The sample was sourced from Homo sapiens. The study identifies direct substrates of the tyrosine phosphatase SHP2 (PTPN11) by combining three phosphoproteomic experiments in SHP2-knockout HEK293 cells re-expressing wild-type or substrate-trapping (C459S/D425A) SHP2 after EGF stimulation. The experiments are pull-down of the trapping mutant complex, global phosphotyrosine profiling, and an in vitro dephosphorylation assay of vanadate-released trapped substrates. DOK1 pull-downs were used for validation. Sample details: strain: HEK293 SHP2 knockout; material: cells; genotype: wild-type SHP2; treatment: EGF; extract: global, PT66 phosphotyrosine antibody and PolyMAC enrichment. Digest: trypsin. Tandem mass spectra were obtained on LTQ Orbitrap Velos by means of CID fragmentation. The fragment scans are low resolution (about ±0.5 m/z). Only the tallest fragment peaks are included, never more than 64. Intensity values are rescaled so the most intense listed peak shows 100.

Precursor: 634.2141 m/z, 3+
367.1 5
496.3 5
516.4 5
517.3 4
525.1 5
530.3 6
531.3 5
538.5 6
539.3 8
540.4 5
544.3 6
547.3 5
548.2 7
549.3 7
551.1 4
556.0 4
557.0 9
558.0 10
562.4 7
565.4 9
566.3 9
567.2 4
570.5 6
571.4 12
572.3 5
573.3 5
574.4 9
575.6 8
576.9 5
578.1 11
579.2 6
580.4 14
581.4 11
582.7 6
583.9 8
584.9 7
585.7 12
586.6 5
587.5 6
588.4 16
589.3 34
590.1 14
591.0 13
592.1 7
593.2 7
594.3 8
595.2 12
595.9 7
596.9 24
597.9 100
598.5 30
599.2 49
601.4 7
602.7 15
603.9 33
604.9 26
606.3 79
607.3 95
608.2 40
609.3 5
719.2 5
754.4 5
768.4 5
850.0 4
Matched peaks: b4 at 558.0, b9++ at 574.4, b9-H2O++ at 565.4, y3 at 367.1, y6 at 754.4, y4 at 496.3
Peptide: KM(ox)S(ph)DDEDDDEEEYGK
Confidence in the match: 0.90
Mods: oxidation on M2 and phosphorylation on S3; Formula: C71H106N17O40PS; Monoisotopic mass: 1899.6241 Da; Precursor mass error: -1.9 ppm; Protein: Transcription elongation factor SPT6 (SUPT6H, Q7KZ85); Protein's organism: Homo sapiens; Precursor neutral mass: 1899.620 Da